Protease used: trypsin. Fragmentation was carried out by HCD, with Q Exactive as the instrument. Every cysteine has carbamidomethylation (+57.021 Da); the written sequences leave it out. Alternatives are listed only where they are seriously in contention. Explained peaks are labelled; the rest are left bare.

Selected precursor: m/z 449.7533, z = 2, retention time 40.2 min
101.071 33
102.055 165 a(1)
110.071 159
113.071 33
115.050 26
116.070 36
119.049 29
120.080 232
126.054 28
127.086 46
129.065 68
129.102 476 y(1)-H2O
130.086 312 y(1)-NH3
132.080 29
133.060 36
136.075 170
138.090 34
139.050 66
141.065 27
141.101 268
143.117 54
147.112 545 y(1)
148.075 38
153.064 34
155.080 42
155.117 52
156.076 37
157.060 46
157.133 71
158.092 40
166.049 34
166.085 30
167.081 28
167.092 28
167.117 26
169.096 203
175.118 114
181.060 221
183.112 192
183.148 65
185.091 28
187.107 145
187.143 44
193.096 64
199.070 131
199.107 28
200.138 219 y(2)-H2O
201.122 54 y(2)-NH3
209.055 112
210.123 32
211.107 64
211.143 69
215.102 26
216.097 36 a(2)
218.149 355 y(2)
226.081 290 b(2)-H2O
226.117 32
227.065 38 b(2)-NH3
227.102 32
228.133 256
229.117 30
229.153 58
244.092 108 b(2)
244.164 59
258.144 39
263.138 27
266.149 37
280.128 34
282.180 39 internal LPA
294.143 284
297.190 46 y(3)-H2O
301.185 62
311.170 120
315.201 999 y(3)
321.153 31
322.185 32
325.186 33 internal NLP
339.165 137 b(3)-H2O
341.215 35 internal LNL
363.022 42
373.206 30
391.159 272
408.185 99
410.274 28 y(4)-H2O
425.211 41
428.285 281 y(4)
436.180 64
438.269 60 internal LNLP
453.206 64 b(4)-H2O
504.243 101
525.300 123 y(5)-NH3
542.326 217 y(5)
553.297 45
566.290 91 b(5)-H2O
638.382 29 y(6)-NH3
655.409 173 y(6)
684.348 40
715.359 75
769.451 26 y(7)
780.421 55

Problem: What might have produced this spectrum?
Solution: ENLNLPAK [99%]

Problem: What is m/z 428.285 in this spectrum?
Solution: At m/z 428.285: y(4), corresponding to the last 4 residues (LPAK), charge 1+.

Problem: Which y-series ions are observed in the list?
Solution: y1, y2, y3, y4, y5, y6 and y7.

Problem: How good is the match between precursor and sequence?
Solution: A theoretical m/z of 449.7533 puts the error at +0.1 ppm.

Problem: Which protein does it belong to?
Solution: RNA helicase (Bma-cgh-1, A0A4E9FBG8), residues 15 to 22.